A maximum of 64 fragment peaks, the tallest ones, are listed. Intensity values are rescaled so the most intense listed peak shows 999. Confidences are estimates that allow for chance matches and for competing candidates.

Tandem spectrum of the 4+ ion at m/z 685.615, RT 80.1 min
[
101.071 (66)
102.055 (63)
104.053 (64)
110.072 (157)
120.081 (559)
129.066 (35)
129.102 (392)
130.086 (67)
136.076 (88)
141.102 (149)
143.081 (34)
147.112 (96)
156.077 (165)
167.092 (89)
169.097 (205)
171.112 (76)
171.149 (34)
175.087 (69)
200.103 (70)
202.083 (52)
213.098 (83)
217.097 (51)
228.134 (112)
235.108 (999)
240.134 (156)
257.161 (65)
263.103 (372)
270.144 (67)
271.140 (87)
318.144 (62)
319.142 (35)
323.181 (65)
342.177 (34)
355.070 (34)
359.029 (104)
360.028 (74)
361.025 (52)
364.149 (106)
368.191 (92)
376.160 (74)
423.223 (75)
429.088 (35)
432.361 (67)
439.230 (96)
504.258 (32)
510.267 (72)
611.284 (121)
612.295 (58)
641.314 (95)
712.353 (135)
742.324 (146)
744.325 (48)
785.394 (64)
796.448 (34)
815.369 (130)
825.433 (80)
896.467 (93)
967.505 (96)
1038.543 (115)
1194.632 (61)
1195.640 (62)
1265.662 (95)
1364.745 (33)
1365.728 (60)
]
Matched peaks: {"y1": 213.098, "y2": 376.160, "y3": 504.258, "y4": 641.314, "y5": 712.353, "y6": 825.433, "y7": 896.467, "y8": 967.505, "y9": 1038.543, "y11": 1194.632, "y12": 1265.662, "y13": 1364.745, "y15++": 796.448, "b2": 263.103, "b3": 364.149, "a2": 235.108, "int AG": 129.066, "int PA-CO": 141.102, "int AA": 143.081, "int PA": 169.097, "int VA": 171.112, "int AQ": 200.103, "int VAG": 228.134, "int PAA": 240.134, "int QK": 257.161, "int TPA": 270.144, "int AAQ": 271.140, "int AAQA": 342.177, "int PAAQ": 368.191, "int PAAQA": 439.230, "int PAAQAA": 510.267, "imm Q": 101.071, "imm H": 110.072, "imm F": 120.081, "imm Y": 136.076, "y11 M+1": 1195.640}
Assignment: DFTPAAQAAFQKVVAGVAAALAHKYH[Carbamidomethyl]
Conf.: fair, 70%
Runners-up: none of these, speculative, 30%
Measured neutral mass: 2738.431 Da

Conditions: The sample material stems from Mus musculus. Experimental condition: strain: C57BL/6J; material: hippocampus; time: 7 days after status epilepticus induction. Protease used: trypsin. Instrument for these spectra: Q Exactive.